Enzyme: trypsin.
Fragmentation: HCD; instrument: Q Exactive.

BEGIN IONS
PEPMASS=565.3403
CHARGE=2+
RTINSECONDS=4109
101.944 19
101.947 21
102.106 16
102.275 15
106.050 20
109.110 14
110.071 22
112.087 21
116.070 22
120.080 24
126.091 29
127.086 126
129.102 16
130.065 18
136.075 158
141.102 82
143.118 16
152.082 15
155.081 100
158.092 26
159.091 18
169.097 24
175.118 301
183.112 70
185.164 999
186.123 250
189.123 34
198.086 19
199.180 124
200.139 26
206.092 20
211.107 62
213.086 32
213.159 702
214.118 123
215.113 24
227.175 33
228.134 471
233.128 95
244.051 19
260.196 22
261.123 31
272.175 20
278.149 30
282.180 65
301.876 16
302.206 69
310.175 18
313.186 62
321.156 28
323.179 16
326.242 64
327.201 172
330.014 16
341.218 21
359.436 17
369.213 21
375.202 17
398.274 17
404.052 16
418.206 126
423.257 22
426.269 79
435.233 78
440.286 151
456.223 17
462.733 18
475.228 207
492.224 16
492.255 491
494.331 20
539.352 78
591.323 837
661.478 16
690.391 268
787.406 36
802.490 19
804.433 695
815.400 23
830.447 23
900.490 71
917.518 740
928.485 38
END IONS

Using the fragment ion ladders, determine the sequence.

Given a precursor m/z of 565.3403 and a charge of 2+, the neutral mass equals 1128.666 Da.

Starting from water plus a proton (19.018), the y series reads from the C-terminus:
y1 175.118: +156.100 = R
y3 435.233: +260.115 = maybe L/I + M(+15.99), or P + Y; order not shown
y4 492.255: +57.022 = G
y5 591.323: +99.068 = V
y6 690.391: +99.068 = V
y7 804.433: +114.042 = N
y8 917.518: +113.085 = L/I
Remainder from the last y ion to MH+: 212.16 = maybe L/I + V; order not shown

b-ion ladder, read starting at the N-terminus, from a single proton (1.007):
b2 213.159: +212.152 = maybe L/I + V; order not shown
b3 326.242: +113.083 = L/I
b4 440.286: +114.044 = N
b5 539.352: +99.066 = V

Combined: <gap 212.152>LNVVG<gap 260.115>R. These steps give only the mass of each gap. Leu and Ile weigh the same, so both are written L.

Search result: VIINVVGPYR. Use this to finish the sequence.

- VI: calculated 212.152, observed 212.152
- PY: calculated 260.116, observed 260.115
Whole peptide: calculated 1128.666 Da, measured 1128.666.

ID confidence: very high, 99%
Fragment matches: imm(R-NH3) = 112.087, int(GP-CO) = 127.086, imm(Y) = 136.075, int(GP) = 155.081, y1-NH3 = 158.092, y1 = 175.118, a2 = 185.164, int(NV-CO) = 186.123, int(II-CO) = 199.180, int(IN-CO) = 200.139, b2 = 213.159, int(NV) = 214.118, int(II) = 227.175, int(IN) = 228.134, int(PY-CO) = 233.128, int(PY) = 261.123, int(NVV) = 313.186, y2-NH3 = 321.156, b3 = 326.242, int(INV) = 327.201, int(IIN) = 341.218, y3-NH3 = 418.206, b4-NH3 = 423.257, int(INVV) = 426.269, y3 = 435.233, b4 = 440.286, y4-NH3 = 475.228, y4 = 492.255, b5 = 539.352, y5 = 591.323, y6 = 690.391, y7-NH3 = 787.406, y7 = 804.433, y8-NH3 = 900.490, y8 = 917.518